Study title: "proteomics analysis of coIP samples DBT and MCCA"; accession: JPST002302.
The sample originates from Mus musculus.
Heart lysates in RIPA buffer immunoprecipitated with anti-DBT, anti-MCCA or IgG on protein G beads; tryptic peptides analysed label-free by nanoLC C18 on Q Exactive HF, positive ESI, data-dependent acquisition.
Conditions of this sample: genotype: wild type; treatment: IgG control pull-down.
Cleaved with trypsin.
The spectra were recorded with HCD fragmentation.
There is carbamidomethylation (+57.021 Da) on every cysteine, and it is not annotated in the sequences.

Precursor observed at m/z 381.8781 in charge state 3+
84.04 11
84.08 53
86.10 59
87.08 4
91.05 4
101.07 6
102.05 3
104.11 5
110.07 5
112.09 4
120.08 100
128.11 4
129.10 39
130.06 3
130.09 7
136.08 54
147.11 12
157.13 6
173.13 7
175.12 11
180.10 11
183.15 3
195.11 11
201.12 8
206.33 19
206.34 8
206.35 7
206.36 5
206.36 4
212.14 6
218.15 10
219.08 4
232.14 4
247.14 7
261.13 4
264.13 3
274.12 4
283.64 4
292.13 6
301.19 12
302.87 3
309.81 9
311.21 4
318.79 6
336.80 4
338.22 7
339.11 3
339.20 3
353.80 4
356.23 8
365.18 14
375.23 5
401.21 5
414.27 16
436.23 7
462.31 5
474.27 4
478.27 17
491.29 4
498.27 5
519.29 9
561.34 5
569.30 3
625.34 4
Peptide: KVQYFIM[Oxidation]AK
Reliability: 0.99
Formula: C54H86N12O13S
Matched intensity: 69%
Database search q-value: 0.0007
Protein match: Laforin (Epm2a, Q9WUA5)
Position in protein: 290-298
Stretches of unproven order: K1-Q3
Matched peaks: 147.11 is y1+ | 218.15 is y2+ | 365.18 is y3+ | 478.27 is y4+ | 625.34 is y5+ | 356.23 is b3+ | 519.29 is b4+ | 129.10 is y1-H2O+ | 130.09 is y1-NH3+ | 201.12 is y2-NH3+ | 301.19 is y3-CH4SO+ | 414.27 is y4-CH4SO+ | 561.34 is y5-CH4SO+ | 338.22 is b3-H2O+ | 339.20 is b3-NH3+ | 491.29 is a4+ | 219.08 is int M[Oxidation]A | 261.13 is int IM[Oxidation] | 264.13 is int QY-CO | 292.13 is int QY | 84.04 is Q-NH3 immonium | 84.08 is K-NH3 immonium | 86.10 is L/I immonium | 101.07 is Q immonium | 120.08 is F immonium | 136.08 is Y immonium